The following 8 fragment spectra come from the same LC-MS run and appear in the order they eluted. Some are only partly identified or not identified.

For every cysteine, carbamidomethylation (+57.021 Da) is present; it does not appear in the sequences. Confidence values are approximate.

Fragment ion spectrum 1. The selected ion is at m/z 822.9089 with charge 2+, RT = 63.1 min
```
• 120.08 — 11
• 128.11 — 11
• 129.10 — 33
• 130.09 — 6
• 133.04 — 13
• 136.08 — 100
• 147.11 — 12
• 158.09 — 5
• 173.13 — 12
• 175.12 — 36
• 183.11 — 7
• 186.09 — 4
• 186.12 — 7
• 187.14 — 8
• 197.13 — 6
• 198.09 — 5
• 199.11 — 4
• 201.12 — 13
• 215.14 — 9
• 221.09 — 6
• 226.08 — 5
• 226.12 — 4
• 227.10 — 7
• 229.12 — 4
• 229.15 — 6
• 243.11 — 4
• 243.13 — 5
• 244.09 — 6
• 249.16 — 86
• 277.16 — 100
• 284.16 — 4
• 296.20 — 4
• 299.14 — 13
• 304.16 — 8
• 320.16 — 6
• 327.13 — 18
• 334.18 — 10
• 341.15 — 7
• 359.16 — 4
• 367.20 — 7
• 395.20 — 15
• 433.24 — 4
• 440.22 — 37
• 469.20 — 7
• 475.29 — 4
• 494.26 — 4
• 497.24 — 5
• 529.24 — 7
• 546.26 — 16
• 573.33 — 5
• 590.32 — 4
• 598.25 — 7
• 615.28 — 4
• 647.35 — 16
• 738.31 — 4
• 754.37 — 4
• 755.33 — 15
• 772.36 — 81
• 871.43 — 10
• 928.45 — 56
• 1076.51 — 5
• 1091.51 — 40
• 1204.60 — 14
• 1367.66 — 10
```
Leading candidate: IYYLYGVPENQER via the M+1 peak [almost certain]
PTMs: none | Molecular formula: C76H110N18O23 | Theoretical neutral mass: 1642.7991 Da
Matched peaks: y1+ 175.12, y2+ 304.16, y4+ 546.26, y6+ 772.36, y7+ 871.43, y8+ 928.45, y9+ 1091.51, y10+ 1204.60, y11+ 1367.66, b2+ 277.16, b3+ 440.22, y1-NH3+ 158.09, y4-NH3+ 529.24, y6-NH3+ 755.33, a2+ 249.16, internal VP 197.13, internal PE-CO 199.11, internal YG 221.09, internal EN-H2O 226.08, internal PE 227.10, internal NQ 243.11, internal EN 244.09, internal YY-CO 299.14, internal YGV 320.16, internal YY 327.13, internal LYG 334.18, internal PEN 341.15, internal LYGV 433.24, internal YLYG 497.24, internal PENQE 598.25, imm. Y 136.08

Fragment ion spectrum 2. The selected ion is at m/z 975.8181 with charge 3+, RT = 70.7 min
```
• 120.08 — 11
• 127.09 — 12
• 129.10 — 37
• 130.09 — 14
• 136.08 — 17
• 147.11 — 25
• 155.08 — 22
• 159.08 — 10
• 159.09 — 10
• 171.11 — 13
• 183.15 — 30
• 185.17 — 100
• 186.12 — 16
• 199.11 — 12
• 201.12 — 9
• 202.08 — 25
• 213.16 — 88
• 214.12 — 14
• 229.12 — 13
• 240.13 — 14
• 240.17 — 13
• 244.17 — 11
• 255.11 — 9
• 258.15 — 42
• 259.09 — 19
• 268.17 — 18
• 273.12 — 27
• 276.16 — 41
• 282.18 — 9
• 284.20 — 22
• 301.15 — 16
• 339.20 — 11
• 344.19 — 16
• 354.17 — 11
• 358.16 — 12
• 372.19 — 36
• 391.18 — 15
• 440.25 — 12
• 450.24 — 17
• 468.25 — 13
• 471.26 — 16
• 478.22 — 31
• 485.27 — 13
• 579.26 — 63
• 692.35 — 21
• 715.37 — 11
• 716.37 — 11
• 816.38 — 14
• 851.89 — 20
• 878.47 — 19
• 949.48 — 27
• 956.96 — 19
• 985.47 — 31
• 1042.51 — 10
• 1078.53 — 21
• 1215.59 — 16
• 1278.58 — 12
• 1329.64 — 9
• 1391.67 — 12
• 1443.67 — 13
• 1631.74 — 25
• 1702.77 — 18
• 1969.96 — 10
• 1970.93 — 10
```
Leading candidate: IVASNVEEIGPIAGMNNHEGSLITSDEK via the M+1 peak [almost certain]
PTMs: none | Molecular formula: C123H202N34O46S | Theoretical neutral mass: 2923.4233 Da
Matched peaks: y1+ 147.11, y2+ 276.16, y3+ 391.18, y4+ 478.22, y5+ 579.26, y6+ 692.35, y9+ 949.48, y10+ 1078.53, y11+ 1215.59, y12+ 1329.64, y13+ 1443.67, y15+ 1631.74, y15++ 816.38, y16+ 1702.77, y16++ 851.89, y18++ 956.96, y19++ 985.47, b2+ 213.16, b3+ 284.20, b5+ 485.27, y1-H2O+ 129.10, y1-NH3+ 130.09, y2-H2O+ 258.15, b5-NH3+ 468.25, a2+ 185.17, internal GP-CO 127.09, internal GP 155.08, internal AS 159.08, internal VA 171.11, internal NV-CO 186.12, internal SL 201.12, internal SN 202.08, internal NV 214.12, internal VE 229.12, internal ASN-H2O 255.11, internal EE 259.09, internal IGP 268.17, internal ASN 273.12, internal PIA 282.18, internal SNV 301.15, internal GPIA 339.20, internal VEE 358.16, internal VASN 372.19

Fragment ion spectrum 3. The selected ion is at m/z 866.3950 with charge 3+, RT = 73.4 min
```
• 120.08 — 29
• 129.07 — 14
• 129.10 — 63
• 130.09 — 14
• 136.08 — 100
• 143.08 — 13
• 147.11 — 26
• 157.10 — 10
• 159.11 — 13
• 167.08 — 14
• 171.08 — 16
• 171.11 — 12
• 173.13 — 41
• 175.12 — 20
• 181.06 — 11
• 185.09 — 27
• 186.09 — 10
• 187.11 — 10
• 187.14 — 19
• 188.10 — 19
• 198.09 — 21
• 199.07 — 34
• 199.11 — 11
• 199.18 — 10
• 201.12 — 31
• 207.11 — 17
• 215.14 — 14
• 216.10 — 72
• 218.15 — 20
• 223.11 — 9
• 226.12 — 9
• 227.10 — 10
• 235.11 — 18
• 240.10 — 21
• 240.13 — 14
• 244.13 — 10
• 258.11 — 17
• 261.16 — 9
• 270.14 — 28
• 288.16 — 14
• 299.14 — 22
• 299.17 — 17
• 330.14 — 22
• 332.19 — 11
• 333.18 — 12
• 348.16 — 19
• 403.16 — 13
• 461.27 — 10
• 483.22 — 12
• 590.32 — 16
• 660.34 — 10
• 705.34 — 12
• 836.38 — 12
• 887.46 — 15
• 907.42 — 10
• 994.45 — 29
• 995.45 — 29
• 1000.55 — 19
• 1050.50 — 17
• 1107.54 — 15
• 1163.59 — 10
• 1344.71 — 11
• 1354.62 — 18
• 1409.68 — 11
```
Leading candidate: NTTPSYYTEEGMLISAMDEKDAK via the M+3 peak [almost certain]
PTMs: none | Molecular formula: C110H172N26O42S2 | Theoretical neutral mass: 2593.1564 Da
Matched peaks: y1+ 147.11, y2+ 218.15, y3+ 333.18, y4+ 461.27, y5+ 590.32, y6+ 705.34, y7+ 836.38, y8+ 907.42, y9+ 994.45, y10+ 1107.54, b2+ 216.10, y1-H2O+ 129.10, y1-NH3+ 130.09, y2-NH3+ 201.12, b2-H2O+ 198.09, b2-NH3+ 199.07, b3-H2O+ 299.14, b5-H2O+ 483.22, a2+ 188.10, internal PSY-H2O 330.14, internal PSY 348.16, imm. Y 136.08, y9+ iso1 995.45

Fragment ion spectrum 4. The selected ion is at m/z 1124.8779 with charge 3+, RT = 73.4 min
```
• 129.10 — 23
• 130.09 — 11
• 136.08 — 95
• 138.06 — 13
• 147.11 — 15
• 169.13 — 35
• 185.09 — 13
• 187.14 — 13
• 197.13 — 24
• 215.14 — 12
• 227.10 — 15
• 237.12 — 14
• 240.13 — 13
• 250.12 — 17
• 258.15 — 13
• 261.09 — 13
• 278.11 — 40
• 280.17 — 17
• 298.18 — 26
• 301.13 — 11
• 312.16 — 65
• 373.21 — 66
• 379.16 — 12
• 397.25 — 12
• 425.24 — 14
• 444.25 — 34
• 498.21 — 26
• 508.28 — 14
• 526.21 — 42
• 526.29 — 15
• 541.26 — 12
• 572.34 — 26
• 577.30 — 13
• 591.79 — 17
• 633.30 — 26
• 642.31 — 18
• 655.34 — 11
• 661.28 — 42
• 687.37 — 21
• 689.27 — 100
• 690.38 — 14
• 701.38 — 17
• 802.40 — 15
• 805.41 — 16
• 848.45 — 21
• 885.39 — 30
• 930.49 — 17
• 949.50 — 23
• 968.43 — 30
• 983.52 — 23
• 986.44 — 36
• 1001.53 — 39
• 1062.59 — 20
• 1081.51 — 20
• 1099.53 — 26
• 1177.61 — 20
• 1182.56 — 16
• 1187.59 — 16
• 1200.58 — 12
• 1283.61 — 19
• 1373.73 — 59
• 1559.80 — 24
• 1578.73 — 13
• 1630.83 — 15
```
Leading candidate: MEGAHYPVTITTYNYAGEPVDLTFEKAPEK via the M+1 peak [almost certain]
PTMs: none | Molecular formula: C153H227N35O49S | Theoretical neutral mass: 3370.6068 Da
Matched peaks: y1+ 147.11, y3+ 373.21, y4+ 444.25, y5+ 572.34, y6+ 701.38, y7+ 848.45, y8+ 949.50, y9+ 1062.59, y10+ 1177.61, y12+ 1373.73, y12++ 687.37, y14+ 1559.80, y15+ 1630.83, b2+ 261.09, b5+ 526.21, b6+ 689.27, b8+ 885.39, b9+ 986.44, b10+ 1099.53, b11+ 1200.58, b14+ 1578.73, y1-H2O+ 129.10, y1-NH3+ 130.09, y2-H2O+ 258.15, b9-H2O+ 968.43, b10-H2O+ 1081.51, b10-H2O++ 541.26, b11-H2O+ 1182.56, b11-H2O++ 591.79, b12-H2O+ 1283.61, b12-H2O++ 642.31, a5+ 498.21, a6+ 661.28, internal PV-CO 169.13, internal TI-CO 187.14, internal PV 197.13, internal TI 215.14, internal EP 227.10, internal YN-CO 250.12, internal YN 278.11, internal PVT-H2O 280.17, internal PVT 298.18, internal HY 301.13, internal PVD 312.16, internal TYN 379.16, internal PVDL 425.24, internal PVDLT 526.29, imm. Y 136.08

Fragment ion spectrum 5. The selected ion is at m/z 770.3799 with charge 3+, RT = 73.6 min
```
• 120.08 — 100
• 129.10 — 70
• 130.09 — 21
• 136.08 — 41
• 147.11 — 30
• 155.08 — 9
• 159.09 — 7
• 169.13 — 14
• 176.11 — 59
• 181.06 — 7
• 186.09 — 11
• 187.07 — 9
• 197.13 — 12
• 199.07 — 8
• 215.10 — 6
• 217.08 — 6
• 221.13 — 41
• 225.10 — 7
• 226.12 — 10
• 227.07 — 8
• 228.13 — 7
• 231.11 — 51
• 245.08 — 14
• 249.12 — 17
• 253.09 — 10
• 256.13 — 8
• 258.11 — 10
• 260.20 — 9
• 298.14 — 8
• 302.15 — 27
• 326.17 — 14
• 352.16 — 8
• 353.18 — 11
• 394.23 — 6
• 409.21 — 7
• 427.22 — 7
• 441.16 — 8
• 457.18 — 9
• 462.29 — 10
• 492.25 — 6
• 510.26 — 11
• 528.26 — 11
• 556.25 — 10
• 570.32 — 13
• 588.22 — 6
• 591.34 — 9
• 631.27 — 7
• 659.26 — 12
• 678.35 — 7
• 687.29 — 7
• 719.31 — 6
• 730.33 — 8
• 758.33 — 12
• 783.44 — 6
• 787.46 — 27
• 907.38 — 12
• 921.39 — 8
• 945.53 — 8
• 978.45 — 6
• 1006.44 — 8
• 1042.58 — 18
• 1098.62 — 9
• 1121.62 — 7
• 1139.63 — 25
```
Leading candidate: FTAMGFDHVYPPGTPVETTIK via the M+1 peak [highly likely]
PTMs: none | Molecular formula: C107H158N24O31S | Theoretical neutral mass: 2307.1246 Da
Matched peaks: y1+ 147.11, y2+ 260.20, y4+ 462.29, y5+ 591.34, y7+ 787.46, y7++ 394.23, y9+ 945.53, y10+ 1042.58, y11+ 1139.63, y11++ 570.32, b2+ 249.12, b8+ 907.38, b9+ 1006.44, y1-H2O+ 129.10, y1-NH3+ 130.09, y11-H2O+ 1121.62, b2-H2O+ 231.11, b3-H2O+ 302.15, a2+ 221.13, a9+ 978.45, internal PG 155.08, internal PV-CO 169.13, internal PV 197.13, internal DH-CO 225.10, internal DH 253.09, internal PGT 256.13, internal PVE 326.17, internal DHV 352.16, internal PPGT 353.18, internal TPVE 427.22, internal GFDH 457.18, imm. F 120.08, imm. Y 136.08

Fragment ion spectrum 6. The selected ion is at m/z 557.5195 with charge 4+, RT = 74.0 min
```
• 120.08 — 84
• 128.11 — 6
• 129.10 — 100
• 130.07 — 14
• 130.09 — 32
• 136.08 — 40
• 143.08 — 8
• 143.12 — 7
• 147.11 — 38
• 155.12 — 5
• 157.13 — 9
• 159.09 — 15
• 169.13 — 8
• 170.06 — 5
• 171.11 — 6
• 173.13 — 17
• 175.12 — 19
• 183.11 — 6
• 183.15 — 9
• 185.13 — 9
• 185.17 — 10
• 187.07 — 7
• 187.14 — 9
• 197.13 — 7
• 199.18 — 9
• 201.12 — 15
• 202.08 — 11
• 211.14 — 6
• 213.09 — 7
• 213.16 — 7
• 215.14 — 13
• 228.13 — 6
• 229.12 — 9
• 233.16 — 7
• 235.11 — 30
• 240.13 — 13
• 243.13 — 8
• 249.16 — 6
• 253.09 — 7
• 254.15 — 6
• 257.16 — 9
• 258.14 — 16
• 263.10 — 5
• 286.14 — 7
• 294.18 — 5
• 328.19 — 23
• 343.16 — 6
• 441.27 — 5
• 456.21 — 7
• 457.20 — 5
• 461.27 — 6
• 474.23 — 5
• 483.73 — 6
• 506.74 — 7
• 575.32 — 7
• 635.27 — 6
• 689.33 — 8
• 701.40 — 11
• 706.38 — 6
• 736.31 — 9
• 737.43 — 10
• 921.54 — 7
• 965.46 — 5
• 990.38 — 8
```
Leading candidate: DFKEDTISNMDHYLELQK via the M+1 peak [more likely than not]
Matched peaks: y1+ 147.11, y11++ 689.33, b2+ 263.10, b5+ 635.27, b6+ 736.31, y1-H2O+ 129.10, y1-NH3+ 130.09, y2-H2O+ 257.16, y2-NH3+ 258.14, a2+ 235.11, imm. F 120.08, imm. Y 136.08

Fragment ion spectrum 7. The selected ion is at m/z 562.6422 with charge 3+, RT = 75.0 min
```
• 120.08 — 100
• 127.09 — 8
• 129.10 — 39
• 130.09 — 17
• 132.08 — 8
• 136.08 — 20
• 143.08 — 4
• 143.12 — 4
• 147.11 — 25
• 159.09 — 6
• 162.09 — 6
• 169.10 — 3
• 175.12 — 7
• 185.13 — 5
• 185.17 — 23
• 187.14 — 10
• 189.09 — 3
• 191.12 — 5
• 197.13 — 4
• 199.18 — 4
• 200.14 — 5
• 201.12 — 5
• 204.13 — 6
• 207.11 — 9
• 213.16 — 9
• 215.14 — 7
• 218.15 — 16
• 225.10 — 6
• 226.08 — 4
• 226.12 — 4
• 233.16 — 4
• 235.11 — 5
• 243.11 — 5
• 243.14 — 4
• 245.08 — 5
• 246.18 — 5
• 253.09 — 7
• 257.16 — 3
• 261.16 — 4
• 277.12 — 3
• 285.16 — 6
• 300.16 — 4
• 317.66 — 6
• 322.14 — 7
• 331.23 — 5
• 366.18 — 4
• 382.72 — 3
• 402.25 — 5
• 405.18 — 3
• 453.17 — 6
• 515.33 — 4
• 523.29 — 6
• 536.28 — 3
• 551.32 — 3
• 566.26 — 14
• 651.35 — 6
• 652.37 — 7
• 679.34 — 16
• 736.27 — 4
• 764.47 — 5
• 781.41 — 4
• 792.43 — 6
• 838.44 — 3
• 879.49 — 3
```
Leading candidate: unidentified

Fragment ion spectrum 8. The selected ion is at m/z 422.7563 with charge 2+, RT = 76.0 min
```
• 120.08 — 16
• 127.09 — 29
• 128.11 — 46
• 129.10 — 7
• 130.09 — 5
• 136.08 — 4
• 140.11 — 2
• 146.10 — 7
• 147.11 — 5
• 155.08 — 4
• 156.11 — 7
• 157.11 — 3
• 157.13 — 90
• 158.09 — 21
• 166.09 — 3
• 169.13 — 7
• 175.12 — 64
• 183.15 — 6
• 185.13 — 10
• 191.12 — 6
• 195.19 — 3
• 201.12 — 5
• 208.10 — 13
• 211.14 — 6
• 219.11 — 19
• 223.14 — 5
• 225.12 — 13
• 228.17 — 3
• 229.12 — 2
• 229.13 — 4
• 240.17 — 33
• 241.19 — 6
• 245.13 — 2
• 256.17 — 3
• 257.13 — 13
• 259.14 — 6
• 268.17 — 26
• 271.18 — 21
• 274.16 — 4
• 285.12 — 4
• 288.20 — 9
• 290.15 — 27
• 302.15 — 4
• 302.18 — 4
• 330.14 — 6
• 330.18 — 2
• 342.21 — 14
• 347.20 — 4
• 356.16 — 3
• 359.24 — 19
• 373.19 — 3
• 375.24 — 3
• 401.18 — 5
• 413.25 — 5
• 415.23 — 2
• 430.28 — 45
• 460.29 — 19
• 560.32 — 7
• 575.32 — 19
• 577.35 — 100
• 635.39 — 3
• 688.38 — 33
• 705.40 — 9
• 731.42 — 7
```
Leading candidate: (+26)-IQFAALR [highly likely]
PTMs: an acetaldehyde adduct on the N-terminus | Theoretical neutral mass: 843.4967 Da | Error: +1.6 ppm
Matched peaks: y1+ 175.12, y2+ 288.20, y3+ 359.24, y4+ 430.28, y5+ 577.35, y6+ 705.40, b1+ 140.11, b2+ 268.17, b3+ 415.23, y1-H2O+ 157.11, y1-NH3+ 158.09, y2-NH3+ 271.18, y3-NH3+ 342.21, y4-NH3+ 413.25, y5-NH3+ 560.32, y6-NH3+ 688.38, a2+ 240.17, internal AL-CO 157.13, internal AL 185.13, internal FA-CO 191.12, internal FA 219.11, internal AAL 256.17, internal FAA 290.15, imm. F 120.08

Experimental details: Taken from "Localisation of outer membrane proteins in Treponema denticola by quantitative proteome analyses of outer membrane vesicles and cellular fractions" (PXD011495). Sample: Treponema denticola ATCC 35405. Experimental condition: strain: ATCC 35405. Proteins were proteolysed with trypsin. Acquired on Q Exactive with HCD.